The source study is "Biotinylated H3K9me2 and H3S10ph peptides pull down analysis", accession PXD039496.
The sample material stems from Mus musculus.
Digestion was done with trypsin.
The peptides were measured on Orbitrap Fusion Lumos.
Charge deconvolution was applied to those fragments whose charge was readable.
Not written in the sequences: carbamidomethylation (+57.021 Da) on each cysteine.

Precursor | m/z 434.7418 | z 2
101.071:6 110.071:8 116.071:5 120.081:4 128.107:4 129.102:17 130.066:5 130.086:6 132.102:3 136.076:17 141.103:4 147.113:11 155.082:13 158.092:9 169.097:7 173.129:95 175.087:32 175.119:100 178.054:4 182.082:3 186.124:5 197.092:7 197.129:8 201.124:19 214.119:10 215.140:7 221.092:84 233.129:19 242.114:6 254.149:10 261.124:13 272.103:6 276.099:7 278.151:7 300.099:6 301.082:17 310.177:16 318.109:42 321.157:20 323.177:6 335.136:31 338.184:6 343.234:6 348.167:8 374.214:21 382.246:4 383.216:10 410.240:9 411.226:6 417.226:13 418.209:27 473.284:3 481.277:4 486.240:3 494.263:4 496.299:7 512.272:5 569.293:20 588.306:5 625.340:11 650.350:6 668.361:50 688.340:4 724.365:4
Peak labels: 129.102 = y1-H2O; 130.086 = y1-NH3; 136.076 = immonium Y; 147.113 = y1; 173.129 = a2; 201.124 = b2; 310.177 = y2; 411.226 = y3; 494.263 = y4-H2O; 512.272 = y4; 569.293 = y5; 650.350 = y6-H2O; 668.361 = y6
Shortlist: {"TVVGTTYK": "99%"}
Mods: none; Theoretical neutral mass: 867.4702 Da; Precursor mass error: -1.3 ppm; Explained intensity: 29%; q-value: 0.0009; Protein match: Caprin-2 (Caprin2, Q05A80); Position in protein: 211-218